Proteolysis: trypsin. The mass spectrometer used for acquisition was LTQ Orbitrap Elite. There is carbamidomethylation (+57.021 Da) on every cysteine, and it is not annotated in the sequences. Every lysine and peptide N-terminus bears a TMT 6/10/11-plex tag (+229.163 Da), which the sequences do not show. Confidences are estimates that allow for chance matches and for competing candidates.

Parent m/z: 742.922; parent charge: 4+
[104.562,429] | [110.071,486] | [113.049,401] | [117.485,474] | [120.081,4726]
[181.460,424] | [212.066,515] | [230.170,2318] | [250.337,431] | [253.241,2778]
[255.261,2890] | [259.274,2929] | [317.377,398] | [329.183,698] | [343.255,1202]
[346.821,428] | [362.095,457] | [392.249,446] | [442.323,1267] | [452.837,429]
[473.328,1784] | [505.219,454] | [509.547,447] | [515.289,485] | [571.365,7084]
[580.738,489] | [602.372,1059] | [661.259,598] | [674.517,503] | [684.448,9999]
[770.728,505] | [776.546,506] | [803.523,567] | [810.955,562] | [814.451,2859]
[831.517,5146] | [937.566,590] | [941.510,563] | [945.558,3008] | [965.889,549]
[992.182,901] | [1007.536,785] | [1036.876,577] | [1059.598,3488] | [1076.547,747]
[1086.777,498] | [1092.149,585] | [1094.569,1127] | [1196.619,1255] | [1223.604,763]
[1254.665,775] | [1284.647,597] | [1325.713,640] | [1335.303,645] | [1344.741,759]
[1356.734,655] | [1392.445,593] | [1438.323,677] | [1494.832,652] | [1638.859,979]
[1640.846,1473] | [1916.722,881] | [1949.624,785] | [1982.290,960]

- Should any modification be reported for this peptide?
  Negative.

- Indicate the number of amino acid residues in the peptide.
  The peptide is 21 residues long.

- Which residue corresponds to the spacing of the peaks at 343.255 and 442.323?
  Spacing 99.068 -> valine (V), residue mass 99.068.

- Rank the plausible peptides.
  IVELFNNLTSQLIFHRPDEPK (prob. 99%)

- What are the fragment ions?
  b4 (684.448), b3 (571.365), b5 (831.517), imm F (120.081), b7 (1059.598), b6 (945.558), y5 (814.451), intact tag (230.170), y2 (473.328), b2 (442.323), b1 (343.255), y3 (602.372), internal-NLT (329.183), a5 (803.523), imm H (110.071)

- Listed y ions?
  y2, y3 and y5.

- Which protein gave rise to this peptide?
  EF-hand domain-containing protein (MGAL_10B030447, A0A8B6F888), residues 26 to 46.

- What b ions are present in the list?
  b1, b2, b3, b4, b5, b6 and b7.

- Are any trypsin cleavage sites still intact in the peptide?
  No missed sites.